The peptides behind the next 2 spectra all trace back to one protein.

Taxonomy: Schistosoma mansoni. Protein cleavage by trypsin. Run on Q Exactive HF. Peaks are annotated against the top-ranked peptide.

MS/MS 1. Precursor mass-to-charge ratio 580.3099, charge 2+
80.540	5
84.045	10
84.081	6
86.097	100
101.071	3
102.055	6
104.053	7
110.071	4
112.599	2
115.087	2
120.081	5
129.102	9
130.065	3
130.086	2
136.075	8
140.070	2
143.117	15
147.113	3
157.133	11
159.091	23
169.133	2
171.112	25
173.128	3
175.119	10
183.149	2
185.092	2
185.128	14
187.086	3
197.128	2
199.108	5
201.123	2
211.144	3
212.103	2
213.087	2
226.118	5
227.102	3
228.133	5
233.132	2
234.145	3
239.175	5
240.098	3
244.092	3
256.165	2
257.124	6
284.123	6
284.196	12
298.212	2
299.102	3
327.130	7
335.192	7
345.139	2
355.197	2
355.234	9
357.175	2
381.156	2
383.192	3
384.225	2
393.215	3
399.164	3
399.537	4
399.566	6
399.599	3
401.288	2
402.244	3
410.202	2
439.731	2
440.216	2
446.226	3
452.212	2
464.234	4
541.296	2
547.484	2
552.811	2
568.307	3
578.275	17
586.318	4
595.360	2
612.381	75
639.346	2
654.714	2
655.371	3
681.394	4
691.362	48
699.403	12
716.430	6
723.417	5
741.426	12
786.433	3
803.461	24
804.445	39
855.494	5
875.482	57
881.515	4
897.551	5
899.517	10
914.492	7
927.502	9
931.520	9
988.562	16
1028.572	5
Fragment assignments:
| m/z | ion |
|---|---|
| 84.045 | imm Q-NH3 |
| 86.097 | imm L/I |
| 101.071 | imm Q |
| 104.053 | imm M |
| 175.119 | y1 |
| 401.288 | y3 |
| 699.403 | y6-NH3 |
| 716.430 | y6 |
| 786.433 | y7-NH3 |
| 803.461 | y7 |
| 914.492 | y8-NH3 |
| 931.520 | y8 |
| 1028.572 | y9 |
Candidate: MPQSSLDIIR (confident)
Looks chimeric with: VAIAILNETSK (2+, m/z 579.84): y1 147.113, b2 171.112, y2 234.145, b3 284.196, y3 335.192, b4 355.234, y4 464.234, y5 578.275, y6 691.362, y7 804.445, y8 875.482, y9 988.562

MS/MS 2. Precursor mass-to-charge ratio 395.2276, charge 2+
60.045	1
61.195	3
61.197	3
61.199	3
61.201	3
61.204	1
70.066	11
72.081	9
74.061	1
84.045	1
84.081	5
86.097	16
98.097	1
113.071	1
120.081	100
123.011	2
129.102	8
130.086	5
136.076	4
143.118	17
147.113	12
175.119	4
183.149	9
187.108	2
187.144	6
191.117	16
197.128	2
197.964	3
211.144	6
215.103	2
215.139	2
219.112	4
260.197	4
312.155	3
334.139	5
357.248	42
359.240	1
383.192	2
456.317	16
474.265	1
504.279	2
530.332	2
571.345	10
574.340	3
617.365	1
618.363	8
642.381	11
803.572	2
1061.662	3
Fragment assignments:
| m/z | ion |
|---|---|
| 70.066 | imm P |
| 72.081 | imm V |
| 84.081 | imm K-NH3 |
| 86.097 | imm L/I |
| 120.081 | imm F |
| 129.102 | y1-H2O |
| 130.086 | y1-NH3 |
| 147.113 | y1 |
| 183.149 | internal PI-CO |
| 187.108 | internal DV-CO |
| 191.117 | a2 |
| 197.128 | internal VP |
| 211.144 | internal PI |
| 215.103 | internal DV |
| 219.112 | b2 |
| 260.197 | y2 |
| 312.155 | internal DVP |
| 334.139 | b3 |
| 357.248 | y3 |
| 383.192 | internal ADVP |
| 456.317 | y4 |
| 571.345 | y5 |
| 642.381 | y6 |
Candidate: FADVPIK (confident)

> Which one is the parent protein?
Isocitrate dehydrogenase [NAD] subunit, mitochondrial (A0A3Q0KUU4).

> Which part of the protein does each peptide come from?
FADVPIK (48-54), MPQSSLDIIR (72-81).

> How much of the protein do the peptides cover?
17/360 residues (5%).